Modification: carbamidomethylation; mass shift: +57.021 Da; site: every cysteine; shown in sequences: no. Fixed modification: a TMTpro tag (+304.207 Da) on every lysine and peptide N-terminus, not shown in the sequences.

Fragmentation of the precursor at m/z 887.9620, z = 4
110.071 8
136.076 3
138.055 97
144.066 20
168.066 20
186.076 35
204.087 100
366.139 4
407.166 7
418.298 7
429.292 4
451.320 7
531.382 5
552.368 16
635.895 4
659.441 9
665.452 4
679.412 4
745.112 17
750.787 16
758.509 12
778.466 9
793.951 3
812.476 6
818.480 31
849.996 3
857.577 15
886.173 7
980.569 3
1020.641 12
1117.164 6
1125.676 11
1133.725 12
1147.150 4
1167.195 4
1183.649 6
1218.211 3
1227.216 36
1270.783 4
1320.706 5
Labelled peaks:
  451.320 y1+ +K
  552.368 y2+ +T
  665.452 y3+ +I
  980.569 y6+ +SNN
  418.298 b1+ +L
  531.382 b2+ +L
  659.441 b3+ +Q
  758.509 b4+ +V
  857.577 b5+ +V
  1020.641 b6+ +Y
  1133.725 b7+ +L
  1270.783 b8+ +H
  635.895 b8++
  679.412 b9++ +S
  849.996 b12++ +NNI
  138.055 ox HexNAc fragment
  144.066 ox HexNAc fragment
  168.066 ox HexNAc-2H2O
  186.076 ox HexNAc-H2O
  204.087 ox HexNAc
  366.139 ox HexHexNAc
  750.787 Y0+++
  818.480 Y1+++
  886.173 Y2+++
  1125.676 Y0++
  1227.216 Y1++
  110.071 imm. H
  136.076 imm. Y
Call: LLQVVYLHSNN(HexNAc4Hex3)ITK (confidence 90%)
Formula: C141[13C]14H256N26[15N]4O62
Theoretical neutral mass: 3547.8152 Da
Precursor error: +1.0 ppm
Backbone bonds with an ion: 12 of 13
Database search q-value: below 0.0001
Observed mass: 3547.819 Da

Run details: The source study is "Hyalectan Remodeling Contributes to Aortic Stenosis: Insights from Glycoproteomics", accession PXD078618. The sample is from Homo sapiens. Guanidine HCl extracts of valve leaflets; reduction, alkylation, trypsin/LysC digestion, C18 cleanup, TMTpro 16plex labelling, HILIC-Z glycopeptide enrichment into 16 fractions; nanoLC C18 on Orbitrap Ascend with HCD-alt-EThcD. Experimental condition: material: aortic valve leaflet; extract: guanidine HCl extract, glycopeptide enriched (HILIC-Z); multiplexed groups: control valve, noncalcified and calcified regions of diseased valve, pooled reference. Peptides were generated by digestion with trypsin. Measured on Orbitrap Ascend (HCD).